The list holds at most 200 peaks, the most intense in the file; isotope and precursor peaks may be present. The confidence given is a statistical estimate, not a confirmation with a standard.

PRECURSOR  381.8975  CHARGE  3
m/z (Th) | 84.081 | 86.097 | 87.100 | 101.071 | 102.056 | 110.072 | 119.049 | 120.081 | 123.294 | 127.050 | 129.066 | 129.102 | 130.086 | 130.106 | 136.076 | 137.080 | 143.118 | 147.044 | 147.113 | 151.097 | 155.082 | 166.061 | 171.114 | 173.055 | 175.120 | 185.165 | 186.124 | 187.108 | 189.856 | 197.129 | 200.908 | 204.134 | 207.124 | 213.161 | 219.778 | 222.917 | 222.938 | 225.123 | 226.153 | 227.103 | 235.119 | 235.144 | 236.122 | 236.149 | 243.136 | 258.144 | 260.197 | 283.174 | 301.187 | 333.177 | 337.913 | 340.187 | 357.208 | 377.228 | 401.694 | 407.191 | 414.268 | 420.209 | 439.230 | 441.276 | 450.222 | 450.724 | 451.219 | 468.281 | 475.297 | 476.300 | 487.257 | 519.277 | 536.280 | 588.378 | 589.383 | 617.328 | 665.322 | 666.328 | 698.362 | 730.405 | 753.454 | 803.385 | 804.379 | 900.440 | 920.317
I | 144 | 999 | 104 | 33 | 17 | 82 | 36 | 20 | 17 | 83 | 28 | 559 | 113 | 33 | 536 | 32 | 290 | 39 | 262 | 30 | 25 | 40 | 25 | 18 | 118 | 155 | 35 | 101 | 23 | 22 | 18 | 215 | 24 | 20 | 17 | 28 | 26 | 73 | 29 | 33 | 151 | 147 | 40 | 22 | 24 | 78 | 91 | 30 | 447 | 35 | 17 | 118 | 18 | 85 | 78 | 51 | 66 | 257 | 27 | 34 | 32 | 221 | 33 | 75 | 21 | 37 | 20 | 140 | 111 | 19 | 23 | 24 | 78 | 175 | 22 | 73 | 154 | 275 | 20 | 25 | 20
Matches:
* YVKPELLPGK, 99%
PTMs: none
Molecular formula: C55H90N12O14
Explained intensity: 59%
Protein: Heat shock protein Hsp88 (BJF96_g2480, A0A2J8CB36)
Residues: 446-455
Species: Verticillium dahliae
Observed mass: 1142.671 Da
Residues the ladder does not order: Y1-V2, P4-E5
Fragment matches: 84.081 -> imm(K-NH3), 86.097 -> imm(L/I), 87.100 -> imm(L/I) isotope, 102.056 -> imm(E), 129.102 -> y1-H2O+, 130.086 -> y1-NH3+, 130.106 -> y1-H2O+ isotope, 136.076 -> imm(Y), 137.080 -> imm(Y) isotope, 147.113 -> y1+, 151.097 -> y3++, 155.082 -> int(PG), 186.124 -> y2-H2O+, 187.108 -> y2-NH3+, 204.134 -> y2+, 225.123 -> int(EL-H2O), 226.153 -> int(KP), 227.103 -> int(PE), 235.144 -> a2+, 236.149 -> a2+ isotope, 243.136 -> int(EL), 283.174 -> y3-H2O+, 301.187 -> y3+, 340.187 -> int(PEL), 377.228 -> y7++, 414.268 -> y4+, 441.276 -> y8++, 468.281 -> int(KPEL), 617.328 -> b5+, 730.405 -> b6+, 753.454 -> y7+

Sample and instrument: The sample analysed here came from Verticillium dahliae JR2. Sample details: strain: JR2; material: mycelium; medium: simulated xylem medium; time: 2 days; extract: GFP pull-down eluate. Enzyme: trypsin. Tandem mass spectra were obtained on Q Exactive HF. Fragments with a clear isotope pattern were recalculated as singly charged ions.